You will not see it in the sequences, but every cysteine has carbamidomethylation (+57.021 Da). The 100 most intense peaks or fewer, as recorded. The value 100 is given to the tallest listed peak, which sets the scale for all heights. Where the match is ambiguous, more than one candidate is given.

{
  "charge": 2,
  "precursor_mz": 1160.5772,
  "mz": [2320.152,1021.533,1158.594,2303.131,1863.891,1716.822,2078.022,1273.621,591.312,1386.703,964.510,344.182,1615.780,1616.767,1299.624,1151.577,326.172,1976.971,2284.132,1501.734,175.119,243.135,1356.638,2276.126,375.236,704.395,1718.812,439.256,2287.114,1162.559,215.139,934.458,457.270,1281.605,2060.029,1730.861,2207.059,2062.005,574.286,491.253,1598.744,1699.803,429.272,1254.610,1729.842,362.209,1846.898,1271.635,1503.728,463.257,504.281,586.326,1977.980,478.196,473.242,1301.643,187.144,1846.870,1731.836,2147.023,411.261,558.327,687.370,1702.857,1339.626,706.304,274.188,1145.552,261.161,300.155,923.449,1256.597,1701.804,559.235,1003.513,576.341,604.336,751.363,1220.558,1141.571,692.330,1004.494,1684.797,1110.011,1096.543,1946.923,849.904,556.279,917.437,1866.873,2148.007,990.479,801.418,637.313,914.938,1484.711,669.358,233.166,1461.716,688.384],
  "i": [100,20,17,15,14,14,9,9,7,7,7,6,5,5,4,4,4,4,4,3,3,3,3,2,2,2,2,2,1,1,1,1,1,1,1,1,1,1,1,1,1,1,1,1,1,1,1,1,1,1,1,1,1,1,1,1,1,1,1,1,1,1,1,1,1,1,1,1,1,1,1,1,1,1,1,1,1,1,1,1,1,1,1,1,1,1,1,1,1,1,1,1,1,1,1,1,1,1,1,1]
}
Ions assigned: 175.119 y1; 274.188 y2; 375.236 y3; 504.281 y4; 591.312 y5; 704.395 y6; 964.510 y8; 1021.533 y9; 1158.594 y10; 1273.621 y11; 637.313 y11^2; 1386.703 y12; 1501.734 y13; 751.363 y13^2; 1615.780 y14; 1716.822 y15; 1863.891 y16; 1976.971 y17; 2078.022 y18; 2207.059 y19; 243.135 b2; 344.182 b3; 457.270 b4; 604.336 b5; 934.458 b8; 1162.559 b10; 1299.624 b11; 1356.638 b12; 1729.842 b15; 574.286 y5-NH3; 1141.571 y10-NH3; 1256.597 y11-NH3; 1484.711 y13-NH3; 1699.803 y15-NH3; 849.904 y15-H2O^2; 1846.870 y16-NH3; 923.449 y16-H2O^2; 2060.029 y18-H2O; 326.172 b3-H2O; 439.256 b4-H2O; 586.326 b5-H2O; 687.370 b6-H2O; 801.418 b7-H2O; 1281.605 b11-H2O; 1339.626 b12-NH3; 1598.744 b14-H2O; 215.139 a2; 429.272 a4; 576.341 a5; 1271.635 a11; 1151.577 p-H2O^2; 2320.152 p; 233.166 internal LF-CO; 261.161 internal LF; 362.209 internal TLF; 463.257 internal TLFT; 478.196 internal FTND; 491.253 internal ETLF; 1977.980 y17 13C
Proposed sequence: IETLFTNDLDHGPYISETVR
Probability: 99%
Mods: none
Molecular formula: C103H158N26O35
Calculated monoisotopic mass: 2319.1383 Da
Cleavages seen: 18 of 19
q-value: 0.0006
Measured neutral mass: 2319.140 Da

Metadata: Material from Enterobacter cloacae was analysed. Sample conditions: strain: ATCC 23355; material: cell lysate; extract: streptavidin enrichment of click-labelled proteins. The digest was prepared with trypsin. The measurements were made on Q Exactive Plus. The peak lists were processed by MaxQuant, which moves fragments of known charge to their 1+ m/z.